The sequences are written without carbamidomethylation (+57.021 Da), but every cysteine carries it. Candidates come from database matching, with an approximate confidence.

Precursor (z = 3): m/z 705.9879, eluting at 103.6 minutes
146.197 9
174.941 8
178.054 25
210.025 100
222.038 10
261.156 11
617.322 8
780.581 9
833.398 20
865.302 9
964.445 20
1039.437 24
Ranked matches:
- MREFM[Oxidation]AAEGIMSEDQLNK [possible]
- M[Oxidation]REFMAAEGIMSEDQLNK [unlikely]
Organism: Leishmania tarentolae | Measured neutral mass: 2114.942 Da
Peak labels under the best match: [(261.16, "y(2)"), (617.32, "y(5)"), (833.40, "y(7)"), (964.45, "y(8)"), (1039.44, "b(9)")]

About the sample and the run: Species in the dataset: Leishmania tarentolae and Trypanosoma cruzi cruzi. Protein cleavage by trypsin. The measurements were made on Q Exactive.